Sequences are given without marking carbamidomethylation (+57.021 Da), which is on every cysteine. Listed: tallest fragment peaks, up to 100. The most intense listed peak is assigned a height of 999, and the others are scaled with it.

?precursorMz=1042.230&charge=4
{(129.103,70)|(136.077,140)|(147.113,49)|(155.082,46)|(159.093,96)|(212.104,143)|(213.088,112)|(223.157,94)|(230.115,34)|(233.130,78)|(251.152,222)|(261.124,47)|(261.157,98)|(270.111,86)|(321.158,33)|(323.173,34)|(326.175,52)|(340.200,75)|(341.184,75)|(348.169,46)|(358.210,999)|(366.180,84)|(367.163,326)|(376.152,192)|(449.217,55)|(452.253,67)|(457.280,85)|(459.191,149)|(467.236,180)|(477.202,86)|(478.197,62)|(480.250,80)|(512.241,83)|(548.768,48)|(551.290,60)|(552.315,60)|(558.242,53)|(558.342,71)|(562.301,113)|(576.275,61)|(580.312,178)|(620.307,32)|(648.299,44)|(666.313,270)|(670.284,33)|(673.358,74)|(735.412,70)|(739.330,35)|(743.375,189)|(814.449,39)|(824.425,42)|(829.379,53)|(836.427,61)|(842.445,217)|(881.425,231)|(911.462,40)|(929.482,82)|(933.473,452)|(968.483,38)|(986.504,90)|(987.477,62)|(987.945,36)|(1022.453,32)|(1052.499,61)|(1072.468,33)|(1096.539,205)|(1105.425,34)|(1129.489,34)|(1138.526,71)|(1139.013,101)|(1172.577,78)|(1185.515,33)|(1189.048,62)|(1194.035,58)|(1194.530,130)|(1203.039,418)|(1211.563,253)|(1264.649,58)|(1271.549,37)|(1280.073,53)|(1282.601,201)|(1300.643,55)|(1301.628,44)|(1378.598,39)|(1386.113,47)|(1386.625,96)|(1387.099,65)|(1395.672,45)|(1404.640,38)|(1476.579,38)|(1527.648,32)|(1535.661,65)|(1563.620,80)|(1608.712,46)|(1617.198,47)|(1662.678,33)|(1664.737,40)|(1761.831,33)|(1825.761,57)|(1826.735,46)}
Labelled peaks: y1 147.11 | y2 261.16 | y3 358.21 | y4 457.28 | y6 673.36 | y7 836.43 | y8 933.47 | y8++ 467.24 | y9 1096.54 | y9++ 548.77 | y10 1211.56 | y11 1282.60 | y12 1395.67 | y16 1761.83 | y16++ 881.43 | b2 251.15 | b3 366.18 | b5 580.31 | b6 743.38 | b7 842.45 | b8 929.48 | b9 986.50 | b10 1172.58 | b11 1300.64 | b20++ 1138.53 | b21++ 1203.04 | b23++ 1280.07 | b25++ 1386.11 | b29++ 1617.20 | y1-H2O 129.10 | y3-H2O 340.20 | y3-NH3 341.18 | y10-NH3 1194.53 | y21-NH3++ 1139.01 | b3-H2O 348.17 | b4-H2O 449.22 | b5-H2O 562.30 | b7-H2O 824.43 | b8-H2O 911.46 | b9-H2O 968.48 | b18-NH3++ 1022.45 | b21-H2O++ 1194.04 | b23-NH3++ 1271.55 | b29-NH3++ 1608.71 | a2 223.16 | a5 552.32 | a7 814.45 | internal PG 155.08 | internal PN 212.10 | internal PD 213.09 | internal YP-CO 233.13 | internal YP 261.12 | internal GPD 270.11 | internal PDL 326.18 | internal PGPD 367.16 | internal DYP 376.15 | internal PYDT 477.20 | internal PGPDL 480.25 | internal PDLAD 512.24 | imm. Y 136.08 | imm. W 159.09 | b25++ iso1 1386.63
Peptide call: HLDTIYVSGWQCSSTHTSTNEPGPDLADYPYDTVPNK (prob. 0.99)
Formula: C182H265N47O64S
Share of listed intensity explained: 78%
Cleavages seen: 23 of 36
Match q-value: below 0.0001

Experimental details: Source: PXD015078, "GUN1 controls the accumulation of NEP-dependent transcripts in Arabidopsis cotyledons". Biological source: Arabidopsis thaliana. Soluble proteins from ground 6 DAS seedlings in HEPES buffer, short SDS-PAGE, in-gel trypsin digestion; nanoLC on a 40 cm C18 column, 60 min gradient, Q Exactive HF DDA (top 30). Recorded for this sample: strain: Col-0; genotype: wild type; material: seedlings (cotyledons); treatment: lincomycin; time: 6 days after sowing; extract: soluble protein fraction. The protein sample was treated with trypsin for digestion.